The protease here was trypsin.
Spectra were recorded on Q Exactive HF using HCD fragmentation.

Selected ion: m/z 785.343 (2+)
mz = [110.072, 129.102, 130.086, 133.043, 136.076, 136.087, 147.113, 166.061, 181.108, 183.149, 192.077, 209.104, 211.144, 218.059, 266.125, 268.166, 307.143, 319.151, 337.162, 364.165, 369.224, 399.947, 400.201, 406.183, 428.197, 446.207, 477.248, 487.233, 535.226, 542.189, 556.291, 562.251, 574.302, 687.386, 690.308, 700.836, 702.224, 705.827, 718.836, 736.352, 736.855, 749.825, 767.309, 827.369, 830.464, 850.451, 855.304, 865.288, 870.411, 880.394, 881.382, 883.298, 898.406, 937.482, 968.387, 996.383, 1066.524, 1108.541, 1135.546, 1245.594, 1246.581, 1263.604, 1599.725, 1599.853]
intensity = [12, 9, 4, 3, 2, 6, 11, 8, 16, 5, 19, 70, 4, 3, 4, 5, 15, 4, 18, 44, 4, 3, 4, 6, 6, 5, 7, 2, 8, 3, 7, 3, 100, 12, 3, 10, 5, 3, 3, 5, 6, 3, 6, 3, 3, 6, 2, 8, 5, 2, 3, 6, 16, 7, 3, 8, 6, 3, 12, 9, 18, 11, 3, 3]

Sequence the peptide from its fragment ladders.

The precursor appears at m/z 785.343 with charge 2+; its neutral mass is 1568.671 Da.

y ions, from the C-terminus, starting at water plus a proton (19.018):
y1 147.113: +128.095 = K
y2 307.143: +160.030 = C(+57.02)
y3 364.165: +57.022 = G
y4 477.248: +113.083 = L/I
y5 574.302: +97.054 = P
y6 687.386: +113.084 = L/I
y7 850.451: +163.065 = Y
y8 937.482: +87.031 = S
y9 1066.524: +129.042 = E
From the end of the y ladder to the whole peptide (MH+): 503.15 = an unassigned stretch

b series, read from the N-terminus, starting from a proton (1.007):
b2 209.104: +208.097 = a gap consistent with A + H
b3 337.162: +128.058 = Q
b? 883.298: +546.136 = an unassigned stretch
b? 996.383: +113.085 = L/I

Between the cleavages of b 337.162 and y 1066.524, by the precursor mass: 167.00 = S(+79.97)

From these steps alone: {208.097}QS(ph)ESYLPLGC(cam)K. L is written for L/I.

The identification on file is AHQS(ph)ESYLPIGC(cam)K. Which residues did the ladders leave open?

AH accounts for the 208.097 gap (calc. 208.096).
Its calculated mass is 1568.669 Da, and the precursor gives 1568.671.

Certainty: 99%
Ions assigned: 574.302 [y5], 209.104 [b2], 364.165 [y3], 337.162 [b3], 898.406 [b8-H3PO4], 181.108 [a2], 307.143 [y2], 110.072 [H immonium], 687.386 [y6], 1135.546 [y10-H3PO4], 1263.604 [y11-H3PO4], 147.113 [y1], 700.836 [y12-H3PO4^2], 129.102 [y1-H2O], 535.226 [b5-H3PO4], 996.383 [b8], 865.288 [b7-H2O], 477.248 [y4], 937.482 [y8], 428.197 [int(PIGC(cam))], 406.183 [b4-H3PO4], 883.298 [b7], 736.855 [precursor-H3PO4^2 M+1], 850.451 [y7], 1066.524 [y9], 736.352 [precursor-H3PO4^2], 183.149 [int(LP-CO)], 268.166 [int(PIG)], 702.224 [b6-H2O], 130.086 [y1-NH3], 319.151 [b3-H2O], 266.125 [int(HQ)], 211.144 [int(LP)], 749.825 [y12^2], 218.059 [int(GC(cam))], 1108.541 [b10-H3PO4], 133.043 [C(cam) immonium], 968.387 [a8], 855.304 [a7], 136.076 [Y immonium]